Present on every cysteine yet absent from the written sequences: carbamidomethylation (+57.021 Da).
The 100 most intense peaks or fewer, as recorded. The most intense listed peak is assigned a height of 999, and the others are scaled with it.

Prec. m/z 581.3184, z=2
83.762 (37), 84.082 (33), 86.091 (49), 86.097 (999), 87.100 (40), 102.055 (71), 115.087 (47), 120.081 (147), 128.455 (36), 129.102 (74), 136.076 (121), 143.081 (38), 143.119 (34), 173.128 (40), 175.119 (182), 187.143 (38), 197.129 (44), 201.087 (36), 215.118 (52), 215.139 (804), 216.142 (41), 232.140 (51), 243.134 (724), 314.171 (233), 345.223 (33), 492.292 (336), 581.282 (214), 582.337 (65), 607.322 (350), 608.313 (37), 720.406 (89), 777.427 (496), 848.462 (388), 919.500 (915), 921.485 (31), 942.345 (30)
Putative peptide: LEAAGLDFIGR
Posterior probability: 0.99
Elemental formula: C52H84N14O16
Calculated mass: 1160.6190 Da
Matched intensity: 87%
Bonds covered: 9 of 10
Protein's organism: Verticillium dahliae
Order not shown by the fragments: L1-E2
Fragment matches: 86.097 L/I immonium, 87.100 L/I immonium 13C, 102.055 E immonium, 115.087 internal AA-CO, 120.081 F immonium, 143.081 internal AA, 175.119 y1, 201.087 internal EA, 215.139 a2, 216.142 a2 13C, 232.140 y2, 243.134 b2, 314.171 b3, 345.223 y3, 492.292 y4, 607.322 y5, 720.406 y6, 777.427 y7, 848.462 y8, 919.500 y9

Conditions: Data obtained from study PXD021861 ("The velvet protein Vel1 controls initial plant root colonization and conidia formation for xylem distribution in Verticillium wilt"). The sample was prepared from Verticillium dahliae JR2. The sample: strain: JR2; material: mycelium; medium: potato dextrose medium; time: 72 h growth; extract: GFP-Trap affinity pull-down. Digestion enzyme: trypsin. Instrument | Q Exactive HF. Note that fragments of known charge are reported as if singly charged.